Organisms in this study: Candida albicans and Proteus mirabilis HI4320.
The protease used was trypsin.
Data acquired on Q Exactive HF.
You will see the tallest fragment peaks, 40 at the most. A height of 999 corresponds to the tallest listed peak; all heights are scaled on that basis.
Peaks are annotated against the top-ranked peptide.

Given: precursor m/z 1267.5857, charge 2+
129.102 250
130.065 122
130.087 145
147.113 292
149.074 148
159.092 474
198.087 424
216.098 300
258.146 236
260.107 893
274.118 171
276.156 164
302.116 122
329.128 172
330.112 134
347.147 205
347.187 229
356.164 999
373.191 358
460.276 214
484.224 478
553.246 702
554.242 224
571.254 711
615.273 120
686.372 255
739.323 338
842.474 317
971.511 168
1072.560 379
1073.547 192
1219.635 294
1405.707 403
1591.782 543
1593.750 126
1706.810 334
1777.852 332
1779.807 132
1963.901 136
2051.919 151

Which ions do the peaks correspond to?
* 356.164 = b3
* 260.107 = internal MQ
* 571.254 = b5
* 553.246 = b5-H2O
* 1591.782 = y13
* 484.224 = b4
* 159.092 = imm. W
* 198.087 = internal QS-H2O
* 1405.707 = y11
* 1072.560 = y9
* 373.191 = internal IMQ
* 739.323 = b6-H2O
* 1706.810 = y14
* 1777.852 = y15
* 842.474 = y7
* 216.098 = internal QS
* 1219.635 = y10
* 147.113 = y1
* 686.372 = y6
* 129.102 = y1-H2O
* 258.146 = y2-H2O
* 347.187 = y3
* 460.276 = y4
* 274.118 = internal SW
* 971.511 = y8
* 276.156 = y2
* 130.087 = y1-NH3
* 1963.901 = y16

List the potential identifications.
* (pyro)-QIMQSWADGEWFTERPELAEK | very high